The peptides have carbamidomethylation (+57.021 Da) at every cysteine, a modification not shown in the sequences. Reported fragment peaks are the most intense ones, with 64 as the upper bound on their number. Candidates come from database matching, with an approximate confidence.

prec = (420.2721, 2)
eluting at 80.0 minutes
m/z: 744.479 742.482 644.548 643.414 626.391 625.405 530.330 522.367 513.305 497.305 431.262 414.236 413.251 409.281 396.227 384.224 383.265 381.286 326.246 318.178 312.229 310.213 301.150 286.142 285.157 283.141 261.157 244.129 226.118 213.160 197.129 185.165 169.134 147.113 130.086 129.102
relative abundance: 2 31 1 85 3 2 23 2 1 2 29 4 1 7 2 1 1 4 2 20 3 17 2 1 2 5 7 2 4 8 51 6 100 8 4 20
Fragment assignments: {"147.113": "y1 +K", "261.157": "y2 +N", "318.178": "y3 +G", "431.262": "y4 +L", "530.330": "y5 +V", "643.414": "y6 +L", "742.482": "y7 +V", "197.129": "b2 +PV", "310.213": "b3 +L", "409.281": "b4 +V", "522.367": "b5 +L", "129.102": "y1-H2O", "130.086": "y1-NH3", "244.129": "y2-NH3", "301.150": "y3-NH3", "413.251": "y4-H2O", "414.236": "y4-NH3", "513.305": "y5-NH3", "626.391": "y6-NH3", "169.134": "a2", "381.286": "a4", "185.165": "int(VL-CO)", "213.160": "int(VL)", "285.157": "int(LGN)", "312.229": "int(VLV)", "326.246": "int(LVL)", "383.265": "int(LVLG)", "384.224": "int(VLGN)"}
Possible identities:
1. PVLVLGNK (0.99)
Mods: none
Chemical formula: C39H70N10O10
Calculated mass: 838.5276 Da
Mass error: +2.4 ppm
Matched intensity: 96%
Bonds covered: 7 of 7
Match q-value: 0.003
Observed mass: 838.530 Da
Termini: one end was not made by the enzyme
Residues whose order the peaks leave open: none

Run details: The sample was sourced from Mus musculus. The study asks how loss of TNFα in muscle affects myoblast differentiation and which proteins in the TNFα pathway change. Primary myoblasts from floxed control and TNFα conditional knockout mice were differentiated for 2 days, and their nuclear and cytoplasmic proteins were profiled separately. The protein sample was treated with trypsin for digestion. Tandem mass spectra were obtained on Orbitrap Exploris 480 by means of HCD fragmentation.